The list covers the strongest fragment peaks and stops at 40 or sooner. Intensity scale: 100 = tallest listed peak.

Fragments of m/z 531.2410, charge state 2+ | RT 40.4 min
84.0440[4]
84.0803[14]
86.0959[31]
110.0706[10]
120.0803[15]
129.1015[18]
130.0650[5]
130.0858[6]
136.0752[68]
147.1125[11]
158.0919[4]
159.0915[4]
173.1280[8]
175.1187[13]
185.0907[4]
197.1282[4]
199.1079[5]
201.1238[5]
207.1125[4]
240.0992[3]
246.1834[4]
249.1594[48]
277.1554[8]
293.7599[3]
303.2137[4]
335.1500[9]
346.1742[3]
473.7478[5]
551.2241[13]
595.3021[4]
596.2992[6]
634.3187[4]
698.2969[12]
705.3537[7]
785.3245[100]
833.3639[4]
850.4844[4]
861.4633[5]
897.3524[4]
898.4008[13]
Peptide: YLSFSEC(+57.02)R [very strong]
Modifications: carbamidomethylation on C7; Molecular formula: C46H68N12O15S; Calculated monoisotopic mass: 1060.4648 Da; Precursor mass error: +2.5 ppm; Share of listed intensity explained: 71%; Bond coverage: 6 of 7; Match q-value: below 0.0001; Source protein: SWIRM domain-containing protein (TGME49_286920, S8FBF5); Protein's organism: Toxoplasma gondii
Marked peaks:
84.0440[4] (imm(E-H2O))
84.0803[14] (?)
86.0959[31] (imm(L/I))
110.0706[10] (?)
120.0803[15] (imm(F))
129.1015[18] (?)
130.0650[5] (?)
130.0858[6] (?)
136.0752[68] (imm(Y))
147.1125[11] (?)
158.0919[4] (y1-NH3)
159.0915[4] (?)
173.1280[8] (internal-LS-CO)
175.1187[13] (y1)
185.0907[4] (?)
197.1282[4] (?)
199.1079[5] (?)
201.1238[5] (internal-LS)
207.1125[4] (?)
240.0992[3] (?)
246.1834[4] (?)
249.1594[48] (a2)
277.1554[8] (b2)
293.7599[3] (?)
303.2137[4] (?)
335.1500[9] (y2)
346.1742[3] (b3-H2O)
473.7478[5] (?)
551.2241[13] (y4)
595.3021[4] (?)
596.2992[6] (?)
634.3187[4] (?)
698.2969[12] (y5)
705.3537[7] (?)
785.3245[100] (y6)
833.3639[4] (?)
850.4844[4] (?)
861.4633[5] (?)
897.3524[4] (?)
898.4008[13] (y7)

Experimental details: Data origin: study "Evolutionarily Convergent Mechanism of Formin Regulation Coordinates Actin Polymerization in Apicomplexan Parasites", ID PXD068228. This one is from Toxoplasma gondii ME49. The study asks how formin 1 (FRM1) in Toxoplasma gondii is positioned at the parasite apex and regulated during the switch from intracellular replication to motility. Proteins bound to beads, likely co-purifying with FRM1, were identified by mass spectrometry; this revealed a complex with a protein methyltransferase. Experimental condition: strain: ME49; extract: in-gel tryptic digest. Proteolytic enzyme: trypsin. Run on Orbitrap Eclipse.